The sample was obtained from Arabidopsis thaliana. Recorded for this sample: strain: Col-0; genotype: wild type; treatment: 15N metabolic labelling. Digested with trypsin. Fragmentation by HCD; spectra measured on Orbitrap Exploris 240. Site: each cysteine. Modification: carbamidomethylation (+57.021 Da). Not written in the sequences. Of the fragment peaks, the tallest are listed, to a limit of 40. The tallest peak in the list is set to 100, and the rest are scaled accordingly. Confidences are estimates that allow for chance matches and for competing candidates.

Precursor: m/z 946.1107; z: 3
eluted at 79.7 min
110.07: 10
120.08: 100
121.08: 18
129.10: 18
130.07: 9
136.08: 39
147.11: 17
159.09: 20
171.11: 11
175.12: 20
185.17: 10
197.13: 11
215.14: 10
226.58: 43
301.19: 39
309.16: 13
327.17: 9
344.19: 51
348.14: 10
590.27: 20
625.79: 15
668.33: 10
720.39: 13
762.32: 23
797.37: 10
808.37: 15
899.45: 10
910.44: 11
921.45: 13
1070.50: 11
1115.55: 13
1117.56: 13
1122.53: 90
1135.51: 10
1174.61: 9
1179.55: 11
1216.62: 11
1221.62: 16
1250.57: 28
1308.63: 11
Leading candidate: RFDSSTNLEEAFMSVPDLETMNFR
Match probability: 90%
Other possibilities: n/a
Modifications: none
Chemical formula: C122H186N32O42S2
Theoretical neutral mass: 2835.2844 Da
Error: +9.1 ppm
Share of listed intensity explained: 44%
Bonds covered: 11 of 23
Order taken from the database: R1-N7, F12-M13, S14-V15, P16-D17, M21-F23
Peak assignments:
* 120.08 = immonium F
* 1122.53 = y9
* 1250.57 = b11
* 175.12 = y1
* 590.27 = b10++
* 625.79 = b11++
* 808.37 = b7
* 921.45 = b8
* 1308.63 = y11
* 910.44 = y7
* 197.13 = internal VP
* 1135.51 = b20++
* 797.37 = y6
* 668.33 = y5